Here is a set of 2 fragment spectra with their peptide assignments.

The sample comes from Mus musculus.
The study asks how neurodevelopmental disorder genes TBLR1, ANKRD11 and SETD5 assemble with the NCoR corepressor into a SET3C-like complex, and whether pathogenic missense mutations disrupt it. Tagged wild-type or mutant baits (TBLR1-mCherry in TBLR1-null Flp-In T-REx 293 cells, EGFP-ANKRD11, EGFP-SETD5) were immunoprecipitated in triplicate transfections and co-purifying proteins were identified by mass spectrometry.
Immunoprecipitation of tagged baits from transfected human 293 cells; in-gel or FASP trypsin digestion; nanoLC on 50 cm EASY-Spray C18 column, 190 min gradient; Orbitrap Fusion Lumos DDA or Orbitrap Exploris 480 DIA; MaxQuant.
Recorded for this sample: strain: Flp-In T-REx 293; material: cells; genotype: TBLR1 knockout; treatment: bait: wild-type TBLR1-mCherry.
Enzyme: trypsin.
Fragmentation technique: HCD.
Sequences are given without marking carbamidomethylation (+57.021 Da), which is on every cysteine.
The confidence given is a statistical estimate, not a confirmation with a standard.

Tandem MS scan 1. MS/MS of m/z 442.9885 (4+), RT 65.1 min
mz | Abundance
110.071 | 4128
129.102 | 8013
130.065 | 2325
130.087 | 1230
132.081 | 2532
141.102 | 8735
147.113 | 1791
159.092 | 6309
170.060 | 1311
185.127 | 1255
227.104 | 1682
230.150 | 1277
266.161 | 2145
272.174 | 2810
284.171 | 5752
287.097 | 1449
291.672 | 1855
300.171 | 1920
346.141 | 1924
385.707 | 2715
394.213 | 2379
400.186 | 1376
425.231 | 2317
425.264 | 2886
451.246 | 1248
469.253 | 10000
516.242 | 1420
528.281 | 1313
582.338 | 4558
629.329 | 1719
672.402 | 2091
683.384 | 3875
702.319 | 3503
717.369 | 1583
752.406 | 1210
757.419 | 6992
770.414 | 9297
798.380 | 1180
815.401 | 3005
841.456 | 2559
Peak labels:
147.113,y(1)
284.171,y(2)
469.253,y(4)
582.338,y(5)
291.672,y(5)(2+)
683.384,y(6)
770.414,y(7)
385.707,y(7)(2+)
841.456,y(8)
300.171,b(2)
815.401,b(7)
129.102,y(1)-H2O
130.087,y(1)-NH3
266.161,y(2)-H2O
752.406,y(7)-H2O
798.380,b(7)-NH3
272.174,a(2)
185.127,int LA
230.150,int TK
287.097,int DGN
400.186,int DGNL
110.071,H immonium
159.092,W immonium
Assignment: IWTKDGNLASTLGQHK
Reliability: almost certain, 99%
Molecular formula: C78H125N23O24
Calculated monoisotopic mass: 1767.9268 Da
Backbone bonds with an ion: 9 of 15

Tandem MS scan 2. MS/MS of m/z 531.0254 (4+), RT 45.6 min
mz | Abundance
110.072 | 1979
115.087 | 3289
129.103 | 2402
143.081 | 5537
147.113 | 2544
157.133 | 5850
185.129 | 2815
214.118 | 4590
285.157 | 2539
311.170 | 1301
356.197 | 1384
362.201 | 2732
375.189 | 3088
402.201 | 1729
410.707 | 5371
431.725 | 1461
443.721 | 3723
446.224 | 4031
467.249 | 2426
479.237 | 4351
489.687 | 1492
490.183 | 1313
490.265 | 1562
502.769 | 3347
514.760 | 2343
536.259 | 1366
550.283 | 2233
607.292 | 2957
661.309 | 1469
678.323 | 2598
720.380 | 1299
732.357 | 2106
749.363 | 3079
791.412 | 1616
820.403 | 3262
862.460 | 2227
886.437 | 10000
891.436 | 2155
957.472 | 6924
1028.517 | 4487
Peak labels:
147.113,y(1)
362.201,y(4)
490.265,y(5)
732.357,y(7)
185.129,b(2)
720.380,b(7)
791.412,b(8)
862.460,b(9)
431.725,b(9)(2+)
467.249,b(10)(2+)
502.769,b(11)(2+)
129.103,y(1)-H2O
886.437,y(9)-H2O
443.721,y(9)-H2O(2+)
957.472,y(10)-H2O
479.237,y(10)-H2O(2+)
1028.517,y(11)-H2O
514.760,y(11)-H2O(2+)
550.283,y(12)-H2O(2+)
157.133,a(2)
115.087,int AA-CO
143.081,int AA
214.118,int AAA
285.157,int AAAA
110.072,H immonium
Assignment: LAQQHAAAAAAAAAATNQQGSAK
Reliability: highly likely, 90%
Molecular formula: C87H145N31O31
Calculated monoisotopic mass: 2120.0723 Da
Backbone bonds with an ion: 10 of 22